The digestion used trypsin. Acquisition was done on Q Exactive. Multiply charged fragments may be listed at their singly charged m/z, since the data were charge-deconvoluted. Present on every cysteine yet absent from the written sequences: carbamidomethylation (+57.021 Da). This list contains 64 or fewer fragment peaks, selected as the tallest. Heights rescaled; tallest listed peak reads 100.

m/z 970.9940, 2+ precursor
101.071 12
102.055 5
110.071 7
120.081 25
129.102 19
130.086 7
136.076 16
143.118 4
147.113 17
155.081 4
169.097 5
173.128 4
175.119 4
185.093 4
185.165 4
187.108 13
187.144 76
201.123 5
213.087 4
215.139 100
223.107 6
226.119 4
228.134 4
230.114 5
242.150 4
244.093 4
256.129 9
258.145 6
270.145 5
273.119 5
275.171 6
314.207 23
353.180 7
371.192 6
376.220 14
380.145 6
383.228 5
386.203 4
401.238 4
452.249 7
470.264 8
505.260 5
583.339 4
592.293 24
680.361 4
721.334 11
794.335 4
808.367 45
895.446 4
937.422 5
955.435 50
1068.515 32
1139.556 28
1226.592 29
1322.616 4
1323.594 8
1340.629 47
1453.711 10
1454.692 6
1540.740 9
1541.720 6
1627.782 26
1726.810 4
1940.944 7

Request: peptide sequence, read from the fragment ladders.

Converting the precursor at m/z 970.9940 (2+) to neutral mass gives 1939.973 Da.

y ions: C-terminus first, starting mass water plus a proton (19.018):
y1 147.113: +128.095 = K
y2 275.171: +128.058 = Q
y3 376.220: +101.049 = T
y4 505.260: +129.040 = E
y5 592.293: +87.033 = S
y6 721.334: +129.041 = E
y7 808.367: +87.033 = S
y8 955.435: +147.068 = F
y9 1068.515: +113.080 = L/I
y10 1139.556: +71.041 = A
y11 1226.592: +87.036 = S
y12 1340.629: +114.037 = N
y13 1453.711: +113.082 = L/I
y14 1540.740: +87.029 = S
y15 1627.782: +87.042 = S
Interval from the last y ion to the full peptide (MH+): 313.20 = a stretch of undetermined residues

From the N-terminus, the b series, with one proton (1.007) as its origin:
b2 215.139: +214.132 = possibly L/I + T
b3 314.207: +99.068 = V
b4 401.238: +87.031 = S

Result: <214.132>VSSLNSALFSESETQK, incomplete where a mass is shown. I and L are not distinguished.

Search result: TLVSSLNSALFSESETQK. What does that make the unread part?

TL weighs 214.132, for the gap of 214.132.
The whole peptide comes to 1939.974 Da, against 1939.973 measured.

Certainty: 99%
Interpreted peaks:
  101.071 imm Q
  102.055 imm E
  120.081 imm F
  129.102 y1-H2O
  130.086 y1-NH3
  147.113 y1
  169.097 int(VS-H2O)
  173.128 int(SL-CO)
  187.108 int(VS)
  187.144 a2
  201.123 int(SL)
  215.139 b2
  228.134 int(LN)
  230.114 int(TQ)
  258.145 y2-NH3
  273.119 int(NSA)
  275.171 y2
  314.207 b3
  376.220 y3
  383.228 b4-H2O
  386.203 int(LNSA)
  401.238 b4
  470.264 b5-H2O
  505.260 y4
  583.339 b6-H2O
  592.293 y5
  721.334 y6
  808.367 y7
  937.422 y8-H2O
  955.435 y8
  1068.515 y9
  1139.556 y10
  1226.592 y11
  1322.616 y12-H2O
  1323.594 y12-NH3
  1340.629 y12
  1453.711 y13
  1540.740 y14
  1627.782 y15